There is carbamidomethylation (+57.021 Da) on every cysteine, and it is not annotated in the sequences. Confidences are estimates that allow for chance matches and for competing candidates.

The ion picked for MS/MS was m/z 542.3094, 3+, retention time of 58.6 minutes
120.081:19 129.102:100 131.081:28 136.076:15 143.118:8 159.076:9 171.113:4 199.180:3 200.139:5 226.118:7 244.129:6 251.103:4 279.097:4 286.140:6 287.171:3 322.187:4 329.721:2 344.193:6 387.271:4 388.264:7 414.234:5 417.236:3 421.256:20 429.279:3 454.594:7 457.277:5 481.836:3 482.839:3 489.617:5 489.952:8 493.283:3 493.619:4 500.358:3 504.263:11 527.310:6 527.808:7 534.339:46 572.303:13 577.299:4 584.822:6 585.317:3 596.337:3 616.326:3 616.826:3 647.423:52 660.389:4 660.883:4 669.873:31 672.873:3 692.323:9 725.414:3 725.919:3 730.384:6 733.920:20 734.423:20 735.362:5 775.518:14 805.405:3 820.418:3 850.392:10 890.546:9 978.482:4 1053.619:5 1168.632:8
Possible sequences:
1. SAKGIDYDKLIVRF (0.90)
Modified residues: none; Formula: C75H121N19O21; Monoisotopic mass: 1623.8984 Da; Precursor mass error: +4.9 ppm; Matched intensity: 68%; Protein's organism: Homo sapiens; Observed mass: 1623.906 Da; Residues the ladder does not order: S1-A2, R13-F14
Assigned peaks:
322.187,y2+
421.256,y3+
534.339,y4+
647.423,y5+
775.518,y6+
388.264,y6++
890.546,y7+
1053.619,y8+
527.310,y8++
1168.632,y9+
584.822,y9++
669.873,y11++
733.920,y12++
489.617,y12+++
159.076,b2+
287.171,b3+
344.193,b4+
457.277,b5+
572.303,b6+
735.362,b7+
850.392,b8+
978.482,b9+
725.414,y12-NH3++
131.081,a2+
429.279,a5+
143.118,int. GI-CO
171.113,int. GI
200.139,int. AK
244.129,int. DK
251.103,int. DY-CO
279.097,int. DY
286.140,int. GID
414.234,int. KGID
120.081,Imm-F
136.076,Imm-Y
489.952,y12+++ iso1
527.808,y8++ iso1
725.919,y12-NH3++ iso1
734.423,y12++ iso1

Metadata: The biological material was derived from Homo sapiens. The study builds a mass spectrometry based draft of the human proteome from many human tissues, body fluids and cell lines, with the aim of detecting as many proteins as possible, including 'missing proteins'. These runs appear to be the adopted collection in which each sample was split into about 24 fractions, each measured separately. Fragmentation: HCD.